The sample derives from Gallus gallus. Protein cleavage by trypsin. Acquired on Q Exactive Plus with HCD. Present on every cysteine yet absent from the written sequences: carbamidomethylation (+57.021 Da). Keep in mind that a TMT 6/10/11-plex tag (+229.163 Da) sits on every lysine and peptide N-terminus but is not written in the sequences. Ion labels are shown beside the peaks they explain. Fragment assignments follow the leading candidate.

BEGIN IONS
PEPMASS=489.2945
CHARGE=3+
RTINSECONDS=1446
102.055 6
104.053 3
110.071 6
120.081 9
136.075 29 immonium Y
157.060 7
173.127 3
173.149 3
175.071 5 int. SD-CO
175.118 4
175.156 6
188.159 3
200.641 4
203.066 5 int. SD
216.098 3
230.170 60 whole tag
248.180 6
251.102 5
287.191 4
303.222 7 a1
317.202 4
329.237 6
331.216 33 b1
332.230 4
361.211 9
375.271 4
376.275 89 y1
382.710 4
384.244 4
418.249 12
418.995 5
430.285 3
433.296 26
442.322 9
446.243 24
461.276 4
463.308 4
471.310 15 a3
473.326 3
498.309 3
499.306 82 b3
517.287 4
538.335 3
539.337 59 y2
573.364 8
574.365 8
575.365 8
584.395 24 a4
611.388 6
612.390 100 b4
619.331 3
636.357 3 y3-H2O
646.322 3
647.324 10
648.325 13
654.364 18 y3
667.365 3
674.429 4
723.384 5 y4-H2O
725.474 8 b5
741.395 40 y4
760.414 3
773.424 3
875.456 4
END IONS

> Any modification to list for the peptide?
No modifications to list.

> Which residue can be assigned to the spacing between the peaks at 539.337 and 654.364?
The peaks are 115.027 apart, matching aspartate (D) with residue mass 115.027.

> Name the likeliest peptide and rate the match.
TPALISDYK (very strong)

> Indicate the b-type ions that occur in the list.
b1, b3, b4 and b5.